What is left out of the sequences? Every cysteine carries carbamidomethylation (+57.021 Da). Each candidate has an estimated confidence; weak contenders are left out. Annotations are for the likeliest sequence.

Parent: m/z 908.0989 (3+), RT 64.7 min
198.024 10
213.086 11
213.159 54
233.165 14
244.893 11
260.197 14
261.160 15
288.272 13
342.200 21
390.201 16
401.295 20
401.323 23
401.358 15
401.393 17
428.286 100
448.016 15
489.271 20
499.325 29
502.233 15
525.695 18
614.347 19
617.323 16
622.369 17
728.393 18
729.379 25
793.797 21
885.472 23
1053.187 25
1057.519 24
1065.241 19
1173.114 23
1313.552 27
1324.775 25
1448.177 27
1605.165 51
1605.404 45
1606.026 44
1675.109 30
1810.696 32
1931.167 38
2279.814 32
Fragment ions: [(260.197, "y2 +LK"), (428.286, "y4 +PA"), (499.325, "y5 +A"), (614.347, "y6 +D"), (729.379, "y7 +N(deam)"), (885.472, "y9 +GV"), (1057.519, "y11 +GD"), (213.159, "b2 +IV"), (342.200, "b3 +E"), (489.271, "b4 +F"), (390.201, "int EFL")]
What it could be:
1. IVEFLQEDGEVSAM(ox)TGDGVN(deam)DAPALK	very likely
Mods: oxidation on M14 and deamidation on N20
Elemental formula: C116H184N28O45S
Precursor error: +2.1 ppm
Backbone bonds with an ion: 10 of 25
Neutral mass: 2721.275 Da

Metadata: The sample derives from Schistosoma mansoni. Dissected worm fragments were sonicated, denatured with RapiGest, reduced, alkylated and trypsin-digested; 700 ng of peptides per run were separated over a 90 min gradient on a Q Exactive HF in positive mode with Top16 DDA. Digest: trypsin. Tandem mass spectra were obtained on Q Exactive HF.